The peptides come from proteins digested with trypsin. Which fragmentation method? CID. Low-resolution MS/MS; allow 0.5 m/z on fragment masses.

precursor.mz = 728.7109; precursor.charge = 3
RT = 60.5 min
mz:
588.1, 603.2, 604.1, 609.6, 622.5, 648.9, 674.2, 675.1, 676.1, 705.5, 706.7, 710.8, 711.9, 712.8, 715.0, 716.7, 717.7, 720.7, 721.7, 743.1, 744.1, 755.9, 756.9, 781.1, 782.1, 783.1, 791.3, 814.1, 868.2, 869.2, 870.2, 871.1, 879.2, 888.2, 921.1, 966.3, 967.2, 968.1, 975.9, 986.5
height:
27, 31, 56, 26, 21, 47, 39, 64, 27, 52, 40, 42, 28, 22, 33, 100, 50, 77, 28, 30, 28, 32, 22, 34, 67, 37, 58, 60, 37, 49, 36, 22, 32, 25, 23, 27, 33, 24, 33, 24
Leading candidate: LKDFVATLQSDSFQQEISK
Chance of being right: 0.90
Also possible: nothing close
Molecular formula: C97H154N24O33
Calculated mass: 2183.1110 Da
Precursor error: -0.1 ppm
Explained intensity: 30%
Backbone bonds with an ion: 8 of 18
Observed mass: 2183.111 Da
Annotation: 603.2 [b5], 604.1 [y5], 609.6 [b11++], 648.9 [y11++], 674.2 [b6], 705.5 [y12++], 755.9 [y13++], 791.3 [y14++ or b14++], 879.2 [y7], 888.2 [b8], 966.3 [y8], 975.9 [b17++]